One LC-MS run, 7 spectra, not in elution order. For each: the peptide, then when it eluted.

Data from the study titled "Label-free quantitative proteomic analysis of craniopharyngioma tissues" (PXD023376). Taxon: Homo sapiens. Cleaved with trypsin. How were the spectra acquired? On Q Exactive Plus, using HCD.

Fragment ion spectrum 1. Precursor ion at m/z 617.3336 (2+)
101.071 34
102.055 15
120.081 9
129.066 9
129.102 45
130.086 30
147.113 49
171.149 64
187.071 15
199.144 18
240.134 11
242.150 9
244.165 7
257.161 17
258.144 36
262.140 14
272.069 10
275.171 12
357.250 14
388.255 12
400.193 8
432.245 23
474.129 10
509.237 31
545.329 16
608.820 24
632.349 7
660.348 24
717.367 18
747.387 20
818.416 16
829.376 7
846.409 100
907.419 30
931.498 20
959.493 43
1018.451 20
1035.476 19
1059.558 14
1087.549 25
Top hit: RNEFLGELQK
ID confidence: 0.98
Explained peaks:
- 101.071: immonium Q
- 102.055: immonium E
- 120.081: immonium F
- 129.102: y1-H2O
- 130.086: y1-NH3
- 147.113: y1
- 187.071: int. GE
- 242.150: int. LQ
- 257.161: y2-H2O
- 258.144: y2-NH3
- 275.171: y2
- 388.255: y3
- 400.193: b3
- 608.820: precursor-NH3 2+
- 632.349: a5
- 660.348: b5
- 717.367: b6
- 818.416: a7
- 829.376: b7-NH3
- 846.409: b7
- 931.498: a8
- 959.493: b8
- 1059.558: a9
- 1087.549: b9
Apparently also in the isolation window: VVQC[+57.0215]SDLGLDK [z=2] - b2 199.144, y2 262.140, y4 432.245, y5 545.329, y7 747.387, y8 907.419, y9 1035.476
Eluted at 40.9 min

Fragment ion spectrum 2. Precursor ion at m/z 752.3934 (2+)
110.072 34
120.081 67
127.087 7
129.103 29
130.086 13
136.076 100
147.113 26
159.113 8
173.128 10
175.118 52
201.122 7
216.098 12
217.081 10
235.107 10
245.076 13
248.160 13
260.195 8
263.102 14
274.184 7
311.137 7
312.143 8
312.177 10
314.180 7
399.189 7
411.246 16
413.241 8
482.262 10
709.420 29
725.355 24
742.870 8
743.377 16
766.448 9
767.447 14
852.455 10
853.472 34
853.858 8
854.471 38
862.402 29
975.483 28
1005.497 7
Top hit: QSSLILHGADFSTK
ID confidence: 0.99
Explained peaks:
- 110.072: immonium H
- 120.081: immonium F
- 129.103: y1-H2O
- 130.086: y1-NH3
- 147.113: y1
- 216.098: b2
- 248.160: y2
- 399.189: b4-NH3
- 482.262: y4
- 725.355: y7
- 743.377: precursor-H2O 2+
- 862.402: y8
- 975.483: y9
- 1005.497: b10-NH3
Eluted at 53.5 min

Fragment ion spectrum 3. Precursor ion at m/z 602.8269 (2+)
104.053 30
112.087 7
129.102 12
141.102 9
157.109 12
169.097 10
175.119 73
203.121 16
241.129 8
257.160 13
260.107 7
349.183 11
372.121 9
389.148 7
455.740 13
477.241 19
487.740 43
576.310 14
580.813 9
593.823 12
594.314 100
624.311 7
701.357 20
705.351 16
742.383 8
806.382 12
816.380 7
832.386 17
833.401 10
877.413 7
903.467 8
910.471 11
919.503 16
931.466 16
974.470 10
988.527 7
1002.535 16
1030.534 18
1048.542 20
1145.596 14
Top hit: RESTLNMVVR
ID confidence: 0.99
Explained peaks:
- 104.053: immonium M
- 112.087: immonium R-NH3
- 157.109: y1-H2O
- 175.119: y1
- 257.160: y2-NH3
- 593.823: precursor-H2O 2+
- 594.314: precursor-NH3 2+
- 701.357: b6
- 903.467: a8
- 919.503: y8
- 931.466: b8
- 1002.535: a9
- 1030.534: b9
- 1048.542: y9
Eluted at 33.1 min

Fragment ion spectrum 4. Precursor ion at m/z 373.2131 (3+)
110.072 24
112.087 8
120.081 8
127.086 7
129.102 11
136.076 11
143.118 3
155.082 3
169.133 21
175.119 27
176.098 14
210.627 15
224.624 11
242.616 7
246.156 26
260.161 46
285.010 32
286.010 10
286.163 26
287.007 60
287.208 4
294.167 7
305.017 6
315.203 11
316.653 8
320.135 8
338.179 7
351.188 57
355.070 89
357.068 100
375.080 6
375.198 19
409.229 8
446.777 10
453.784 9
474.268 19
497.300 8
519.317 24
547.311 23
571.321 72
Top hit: RHGPVPVEAR
ID confidence: 0.99
Explained peaks:
- 110.072: immonium H
- 112.087: immonium R-NH3
- 175.119: y1
- 176.098: b3 2+
- 224.624: b4 2+
- 246.156: y2
- 286.163: y5 2+
- 294.167: b2
- 351.188: b3
- 375.198: y3
- 474.268: y4
- 519.317: a5
- 547.311: b5
- 571.321: y5
Eluted at 18.5 min

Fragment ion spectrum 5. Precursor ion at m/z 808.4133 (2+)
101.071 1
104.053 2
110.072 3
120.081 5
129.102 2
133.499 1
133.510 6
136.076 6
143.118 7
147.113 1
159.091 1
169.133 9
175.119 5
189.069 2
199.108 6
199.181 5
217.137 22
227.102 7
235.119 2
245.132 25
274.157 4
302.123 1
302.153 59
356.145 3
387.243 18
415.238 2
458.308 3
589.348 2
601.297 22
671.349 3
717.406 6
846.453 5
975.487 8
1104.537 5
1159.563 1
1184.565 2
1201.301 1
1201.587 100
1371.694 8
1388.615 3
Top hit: IMGIPEEEQMGLLR
ID confidence: 0.99
Explained peaks:
- 101.071: immonium Q
- 104.053: immonium M
- 175.119: y1
- 189.069: int. MG
- 199.108: int. PE-CO
- 217.137: a2
- 227.102: int. PE
- 245.132: b2
- 274.157: a3
- 302.153: b3
- 356.145: int. PEE
- 387.243: a4
- 415.238: b4
- 458.308: y4
- 589.348: y5
- 601.297: y10 2+
- 717.406: y6
- 846.453: y7
- 975.487: y8
- 1104.537: y9
- 1184.565: y10-NH3
- 1201.587: y10
- 1371.694: y12
Eluted at 143.1 min

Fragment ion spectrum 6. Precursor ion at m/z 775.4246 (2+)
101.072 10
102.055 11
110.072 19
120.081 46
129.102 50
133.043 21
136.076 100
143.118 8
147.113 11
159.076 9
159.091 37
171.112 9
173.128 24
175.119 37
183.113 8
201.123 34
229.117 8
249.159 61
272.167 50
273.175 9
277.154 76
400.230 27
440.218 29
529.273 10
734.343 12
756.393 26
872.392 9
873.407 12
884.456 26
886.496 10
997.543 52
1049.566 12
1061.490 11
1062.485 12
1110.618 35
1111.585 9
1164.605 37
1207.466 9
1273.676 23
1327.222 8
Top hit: YLYIIQNLEGPAR
ID confidence: 0.99
Explained peaks:
- 101.072: immonium Q
- 102.055: immonium E
- 136.076: immonium Y
- 175.119: y1
- 249.159: a2
- 277.154: b2
- 400.230: y4
- 440.218: b3
- 529.273: y5
- 756.393: y7
- 884.456: y8
- 997.543: y9
- 1110.618: y10
- 1273.676: y11
Eluted at 133.2 min

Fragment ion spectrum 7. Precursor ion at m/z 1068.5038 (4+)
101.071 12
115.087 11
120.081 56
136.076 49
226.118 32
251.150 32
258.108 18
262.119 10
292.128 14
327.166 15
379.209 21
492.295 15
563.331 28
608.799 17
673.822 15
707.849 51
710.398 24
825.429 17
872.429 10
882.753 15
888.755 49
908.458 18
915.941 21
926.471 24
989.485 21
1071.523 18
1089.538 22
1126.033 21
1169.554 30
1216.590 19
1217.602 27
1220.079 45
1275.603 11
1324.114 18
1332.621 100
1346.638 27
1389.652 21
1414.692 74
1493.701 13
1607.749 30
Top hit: LHQLAFDTYQEFNPQTSLC[+57.0215]FSESIPTPSNREETQQK
ID confidence: 0.99
Explained peaks:
- 101.071: immonium Q
- 120.081: immonium F
- 136.076: immonium Y
- 226.118: int. PQ
- 251.150: b2
- 258.108: int. QE
- 262.119: int. FN
- 292.128: int. YQ
- 327.166: int. PQT
- 379.209: b3
- 492.295: b4
- 563.331: b5
- 608.799: y10 2+
- 673.822: b11 2+
- 707.849: y12 2+
- 710.398: b6
- 825.429: b7
- 872.429: y15 2+
- 888.755: y23 3+
- 908.458: b8-H2O
- 915.941: y16 2+
- 926.471: b8
- 989.485: y17 2+
- 1071.523: b9-H2O
- 1089.538: b9
- 1126.033: y19 2+
- 1169.554: y20 2+
- 1216.590: y10
- 1217.602: b10
- 1220.079: y21 2+
- 1275.603: y22-NH3 2+
- 1324.114: y23-NH3 2+
- 1332.621: y23 2+
- 1346.638: b11
- 1389.652: y24 2+
- 1414.692: y12
- 1493.701: b12
- 1607.749: b13
Eluted at 151.8 min